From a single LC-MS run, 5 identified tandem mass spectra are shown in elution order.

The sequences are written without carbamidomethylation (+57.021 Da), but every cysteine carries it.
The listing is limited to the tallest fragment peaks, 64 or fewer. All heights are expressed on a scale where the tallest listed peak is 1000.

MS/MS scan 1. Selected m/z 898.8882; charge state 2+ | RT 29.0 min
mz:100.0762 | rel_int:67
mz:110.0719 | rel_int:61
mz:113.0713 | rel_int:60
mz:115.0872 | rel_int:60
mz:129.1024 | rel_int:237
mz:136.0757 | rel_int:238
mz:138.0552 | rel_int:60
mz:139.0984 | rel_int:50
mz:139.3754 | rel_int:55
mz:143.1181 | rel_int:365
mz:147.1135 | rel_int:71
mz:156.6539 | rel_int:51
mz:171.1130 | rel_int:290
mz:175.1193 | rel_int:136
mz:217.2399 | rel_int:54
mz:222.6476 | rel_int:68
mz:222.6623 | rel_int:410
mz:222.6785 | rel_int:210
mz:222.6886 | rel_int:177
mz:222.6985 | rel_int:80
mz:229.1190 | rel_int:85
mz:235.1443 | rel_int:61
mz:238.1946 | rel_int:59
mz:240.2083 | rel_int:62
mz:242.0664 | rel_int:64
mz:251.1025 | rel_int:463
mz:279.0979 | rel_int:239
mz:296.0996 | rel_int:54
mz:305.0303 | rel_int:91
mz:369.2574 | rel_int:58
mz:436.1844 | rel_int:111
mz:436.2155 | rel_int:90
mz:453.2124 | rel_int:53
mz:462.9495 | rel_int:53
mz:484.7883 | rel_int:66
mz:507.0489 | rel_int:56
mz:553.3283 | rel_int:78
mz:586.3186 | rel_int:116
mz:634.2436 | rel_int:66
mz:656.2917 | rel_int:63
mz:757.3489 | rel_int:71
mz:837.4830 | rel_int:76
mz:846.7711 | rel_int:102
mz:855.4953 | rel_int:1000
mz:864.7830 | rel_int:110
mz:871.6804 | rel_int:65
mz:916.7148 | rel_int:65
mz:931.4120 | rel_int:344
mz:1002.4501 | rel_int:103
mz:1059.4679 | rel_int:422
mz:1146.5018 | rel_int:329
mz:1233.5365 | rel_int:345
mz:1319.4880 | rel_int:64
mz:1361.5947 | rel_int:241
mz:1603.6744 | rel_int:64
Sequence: DYR(+0.98)QSSGASSSSFSSSR
Reliability: 0.95
Fragment ions: Y immonium at 136.0757, y1 at 175.1193, a2 at 251.1025, b2 at 279.0979, b3 at 436.1844, y4 at 436.2155, b5-NH3 at 634.2436, y7 at 757.3489, y9 at 931.4120, y10 at 1002.4501, y11 at 1059.4679, y12 at 1146.5018, y13 at 1233.5365, y14 at 1361.5947

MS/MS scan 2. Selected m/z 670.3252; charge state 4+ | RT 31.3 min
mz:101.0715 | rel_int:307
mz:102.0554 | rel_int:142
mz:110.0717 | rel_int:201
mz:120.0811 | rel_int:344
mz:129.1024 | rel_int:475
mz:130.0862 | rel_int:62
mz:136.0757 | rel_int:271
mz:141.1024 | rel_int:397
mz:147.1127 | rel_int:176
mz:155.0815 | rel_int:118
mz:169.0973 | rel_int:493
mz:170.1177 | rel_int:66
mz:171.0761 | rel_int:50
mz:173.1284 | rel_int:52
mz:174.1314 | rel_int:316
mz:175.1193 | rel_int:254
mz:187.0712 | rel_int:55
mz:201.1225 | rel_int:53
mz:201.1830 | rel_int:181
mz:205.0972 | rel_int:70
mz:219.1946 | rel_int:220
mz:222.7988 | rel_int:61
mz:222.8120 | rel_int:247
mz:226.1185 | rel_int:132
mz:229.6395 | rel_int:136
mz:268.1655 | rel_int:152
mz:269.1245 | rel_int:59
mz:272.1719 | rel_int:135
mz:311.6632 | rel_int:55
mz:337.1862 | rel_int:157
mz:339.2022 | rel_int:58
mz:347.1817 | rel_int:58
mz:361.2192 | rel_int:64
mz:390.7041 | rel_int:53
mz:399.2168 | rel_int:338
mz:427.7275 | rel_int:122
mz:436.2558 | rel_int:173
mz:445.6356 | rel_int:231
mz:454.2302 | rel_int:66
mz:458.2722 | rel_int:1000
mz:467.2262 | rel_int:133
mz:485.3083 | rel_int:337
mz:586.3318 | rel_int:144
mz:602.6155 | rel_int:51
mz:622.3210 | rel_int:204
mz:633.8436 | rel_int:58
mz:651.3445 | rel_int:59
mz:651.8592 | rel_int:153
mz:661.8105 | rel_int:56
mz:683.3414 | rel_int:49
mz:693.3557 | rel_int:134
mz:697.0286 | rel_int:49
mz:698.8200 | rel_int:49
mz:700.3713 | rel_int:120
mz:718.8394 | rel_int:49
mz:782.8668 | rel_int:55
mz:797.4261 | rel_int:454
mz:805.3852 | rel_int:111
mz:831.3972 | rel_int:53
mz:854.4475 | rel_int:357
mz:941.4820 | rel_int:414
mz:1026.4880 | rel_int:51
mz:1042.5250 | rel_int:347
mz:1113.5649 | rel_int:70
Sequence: PAPAVGEAEDKENQQATSGPNQPSVR selected as M+1
Reliability: 0.90
Fragment ions: Q immonium at 101.0715, E immonium at 102.0554, a2 at 141.1024, int. GP at 155.0815, b2 at 169.0973, y1 at 175.1193, int. GE at 187.0712, int. QP at 226.1185, y4²⁺ at 229.6395, int. PAV at 268.1655, int. GPN at 269.1245, b4 at 337.1862, int. APAV at 339.2022, y3 at 361.2192, y7-NH3²⁺ at 390.7041, y7²⁺ at 399.2168, y8²⁺ at 427.7275, b5 at 436.2558, int. PAVGE at 454.2302, y4 at 458.2722, y5 at 586.3318, b7 at 622.3210, y6-NH3 at 683.3414, b8 at 693.3557, y6 at 700.3713, b14²⁺ at 718.8394, b15²⁺ at 782.8668, y7 at 797.4261, y8 at 854.4475, y9 at 941.4820, y10 at 1042.5250, y11 at 1113.5649

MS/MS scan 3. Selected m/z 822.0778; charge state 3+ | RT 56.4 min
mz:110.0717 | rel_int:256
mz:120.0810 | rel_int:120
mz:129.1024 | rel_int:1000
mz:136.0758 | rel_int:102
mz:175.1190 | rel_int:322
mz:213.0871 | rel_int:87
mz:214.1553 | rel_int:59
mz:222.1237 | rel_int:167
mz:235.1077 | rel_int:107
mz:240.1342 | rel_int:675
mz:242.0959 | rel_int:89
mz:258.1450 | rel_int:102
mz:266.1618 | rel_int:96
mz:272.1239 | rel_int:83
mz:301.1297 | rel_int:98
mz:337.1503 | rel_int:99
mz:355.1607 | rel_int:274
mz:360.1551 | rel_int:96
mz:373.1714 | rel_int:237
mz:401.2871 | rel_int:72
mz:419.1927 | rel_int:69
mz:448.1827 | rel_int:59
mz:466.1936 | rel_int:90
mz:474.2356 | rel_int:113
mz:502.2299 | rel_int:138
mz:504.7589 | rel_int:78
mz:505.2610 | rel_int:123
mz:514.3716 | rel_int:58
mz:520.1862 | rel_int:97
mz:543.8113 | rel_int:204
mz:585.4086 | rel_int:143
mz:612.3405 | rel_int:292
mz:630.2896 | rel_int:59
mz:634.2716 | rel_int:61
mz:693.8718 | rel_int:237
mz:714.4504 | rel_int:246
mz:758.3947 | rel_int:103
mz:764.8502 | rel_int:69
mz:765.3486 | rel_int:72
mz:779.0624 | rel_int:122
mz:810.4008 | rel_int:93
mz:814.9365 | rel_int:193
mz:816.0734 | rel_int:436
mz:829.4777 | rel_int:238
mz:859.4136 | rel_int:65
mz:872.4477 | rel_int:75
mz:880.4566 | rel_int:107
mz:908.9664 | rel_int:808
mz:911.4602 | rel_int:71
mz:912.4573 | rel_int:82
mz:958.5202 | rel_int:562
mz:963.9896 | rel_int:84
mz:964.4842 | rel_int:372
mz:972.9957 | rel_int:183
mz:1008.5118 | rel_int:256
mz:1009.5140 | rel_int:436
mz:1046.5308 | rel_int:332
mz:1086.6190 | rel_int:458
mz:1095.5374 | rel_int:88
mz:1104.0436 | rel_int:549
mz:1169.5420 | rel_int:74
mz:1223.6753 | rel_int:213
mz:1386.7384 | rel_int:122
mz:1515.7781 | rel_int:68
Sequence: EKDFQGMLEYHKEDEALLIR
Reliability: 0.99
Fragment ions: H immonium at 110.0717, F immonium at 120.0810, Y immonium at 136.0758, y1 at 175.1190, b2-H2O at 240.1342, b2 at 258.1450, int. HK at 266.1618, int. YH at 301.1297, b3-H2O at 355.1607, b3 at 373.1714, y3 at 401.2871, int. DFQG at 448.1827, b4-H2O at 502.2299, y4 at 514.3716, y9²⁺ at 543.8113, y5 at 585.4086, y10²⁺ at 612.3405, b5-H2O at 630.2896, y11²⁺ at 693.8718, y6 at 714.4504, y12²⁺ at 758.3947, y19³⁺ at 779.0624, y13²⁺ at 814.9365, p-H2O³⁺ at 816.0734, y7 at 829.4777, y14²⁺ at 880.4566, y15²⁺ at 908.9664, y8 at 958.5202, y16-H2O²⁺ at 963.9896, y16-NH3²⁺ at 964.4842, y16²⁺ at 972.9957, y17²⁺ at 1046.5308, y9 at 1086.6190, y18-NH3²⁺ at 1095.5374, y18²⁺ at 1104.0436, y10 at 1223.6753, y11 at 1386.7384, y12 at 1515.7781

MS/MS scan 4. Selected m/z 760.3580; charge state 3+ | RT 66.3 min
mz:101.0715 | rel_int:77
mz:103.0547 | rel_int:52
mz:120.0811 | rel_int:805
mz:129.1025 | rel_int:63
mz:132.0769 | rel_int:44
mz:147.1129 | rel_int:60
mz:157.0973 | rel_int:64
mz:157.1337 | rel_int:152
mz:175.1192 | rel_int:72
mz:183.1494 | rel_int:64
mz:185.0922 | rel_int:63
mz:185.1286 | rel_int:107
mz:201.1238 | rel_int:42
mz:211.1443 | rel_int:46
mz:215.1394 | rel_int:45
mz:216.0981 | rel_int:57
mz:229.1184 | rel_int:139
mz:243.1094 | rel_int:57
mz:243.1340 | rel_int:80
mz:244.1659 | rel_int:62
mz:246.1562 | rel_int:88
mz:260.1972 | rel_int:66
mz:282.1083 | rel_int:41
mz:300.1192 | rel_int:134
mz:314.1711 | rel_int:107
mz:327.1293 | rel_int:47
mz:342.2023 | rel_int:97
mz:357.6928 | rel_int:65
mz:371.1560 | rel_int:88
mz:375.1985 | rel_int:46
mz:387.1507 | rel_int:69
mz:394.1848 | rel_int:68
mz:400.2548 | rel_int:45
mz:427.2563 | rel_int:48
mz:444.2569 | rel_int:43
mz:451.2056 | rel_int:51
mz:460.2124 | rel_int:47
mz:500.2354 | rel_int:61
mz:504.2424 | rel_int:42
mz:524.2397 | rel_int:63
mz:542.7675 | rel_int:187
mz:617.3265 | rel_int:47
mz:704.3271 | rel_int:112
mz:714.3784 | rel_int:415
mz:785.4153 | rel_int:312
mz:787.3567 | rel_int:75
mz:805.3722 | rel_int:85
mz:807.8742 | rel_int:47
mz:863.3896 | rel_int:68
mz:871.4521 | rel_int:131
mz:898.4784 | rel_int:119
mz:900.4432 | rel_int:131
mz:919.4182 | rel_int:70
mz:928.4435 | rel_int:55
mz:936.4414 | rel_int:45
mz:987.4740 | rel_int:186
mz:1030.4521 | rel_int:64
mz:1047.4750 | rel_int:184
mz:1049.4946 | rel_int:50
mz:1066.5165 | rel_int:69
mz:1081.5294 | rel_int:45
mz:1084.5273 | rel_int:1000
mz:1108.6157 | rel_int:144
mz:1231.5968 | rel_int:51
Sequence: LPDGSSFTNQFPSDAPLEEAR selected as M+1
Reliability: 0.90
Fragment ions: Q immonium at 101.0715, F immonium at 120.0811, int. PS-CO at 157.0973, y1 at 175.1192, a2 at 183.1494, int. PS at 185.0922, b2 at 211.1443, int. LE-CO at 215.1394, int. TN at 216.0981, int. NQ at 243.1094, int. LE at 243.1340, y2 at 246.1562, int. PSD-H2O at 282.1083, int. PSD at 300.1192, y6²⁺ at 357.6928, int. PSDA at 371.1560, y3 at 375.1985, y4 at 504.2424, y10²⁺ at 542.7675, y5 at 617.3265, b7 at 704.3271, y6 at 714.3784, y7 at 785.4153, b8-H2O at 787.3567, b8 at 805.3722, y8 at 900.4432, b9 at 919.4182, y9 at 987.4740, b10-NH3 at 1030.4521, b10 at 1047.4750, y10-H2O at 1066.5165, y10 at 1084.5273, y11 at 1231.5968

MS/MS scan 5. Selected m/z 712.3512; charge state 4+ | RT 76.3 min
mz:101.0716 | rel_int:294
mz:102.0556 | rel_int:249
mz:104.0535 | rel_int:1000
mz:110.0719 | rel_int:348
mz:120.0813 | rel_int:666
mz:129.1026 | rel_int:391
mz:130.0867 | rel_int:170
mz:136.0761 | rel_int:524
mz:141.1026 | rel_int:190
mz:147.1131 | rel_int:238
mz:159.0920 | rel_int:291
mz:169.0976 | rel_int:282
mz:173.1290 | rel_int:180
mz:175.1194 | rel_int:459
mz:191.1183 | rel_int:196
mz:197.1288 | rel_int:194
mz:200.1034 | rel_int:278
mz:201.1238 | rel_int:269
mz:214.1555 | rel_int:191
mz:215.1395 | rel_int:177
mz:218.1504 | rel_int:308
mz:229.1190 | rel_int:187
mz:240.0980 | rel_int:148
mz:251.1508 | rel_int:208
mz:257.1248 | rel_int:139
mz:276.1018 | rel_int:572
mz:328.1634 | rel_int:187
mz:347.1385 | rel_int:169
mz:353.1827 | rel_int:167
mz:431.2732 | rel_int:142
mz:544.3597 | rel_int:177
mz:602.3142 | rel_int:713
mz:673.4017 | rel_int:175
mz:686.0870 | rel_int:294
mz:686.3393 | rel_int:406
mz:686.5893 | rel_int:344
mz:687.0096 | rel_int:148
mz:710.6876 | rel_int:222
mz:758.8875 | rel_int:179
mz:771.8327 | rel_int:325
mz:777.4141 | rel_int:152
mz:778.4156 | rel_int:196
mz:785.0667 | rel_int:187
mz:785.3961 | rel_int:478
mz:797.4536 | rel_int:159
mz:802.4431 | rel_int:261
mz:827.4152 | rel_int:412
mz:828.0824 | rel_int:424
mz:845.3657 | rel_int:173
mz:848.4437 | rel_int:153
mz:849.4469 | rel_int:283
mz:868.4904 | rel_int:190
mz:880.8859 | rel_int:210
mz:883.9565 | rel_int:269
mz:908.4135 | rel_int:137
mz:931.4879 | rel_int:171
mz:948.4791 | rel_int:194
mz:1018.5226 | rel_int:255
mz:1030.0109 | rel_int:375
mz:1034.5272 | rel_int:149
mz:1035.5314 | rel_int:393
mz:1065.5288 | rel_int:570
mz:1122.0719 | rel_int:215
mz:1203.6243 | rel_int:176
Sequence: SGMAQQIAYEIHLEQQSEEELQKR selected as M+1
Reliability: 0.90
Fragment ions: Q immonium at 101.0716, E immonium at 102.0556, M immonium at 104.0535, H immonium at 110.0719, Y immonium at 136.0761, y1 at 175.1194, b3 at 276.1018, int. AQQ at 328.1634, b4 at 347.1385, y3 at 431.2732, y4 at 544.3597, y5 at 673.4017, y16³⁺ at 687.0096, y17³⁺ at 710.6876, y12²⁺ at 758.8875, y6 at 802.4431, y13²⁺ at 827.4152, y14²⁺ at 883.9565, y7 at 931.4879, y15²⁺ at 948.4791, y8 at 1018.5226, y16²⁺ at 1030.0109, y17²⁺ at 1065.5288, y18²⁺ at 1122.0719

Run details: The sample is from Homo sapiens. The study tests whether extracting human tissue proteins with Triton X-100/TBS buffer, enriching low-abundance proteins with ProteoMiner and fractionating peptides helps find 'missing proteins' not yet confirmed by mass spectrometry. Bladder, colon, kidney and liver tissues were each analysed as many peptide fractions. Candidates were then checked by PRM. The sample: material: kidney tissue; method: LC-MS/MS, Q Exactive HF. Digested with trypsin. These are HCD spectra.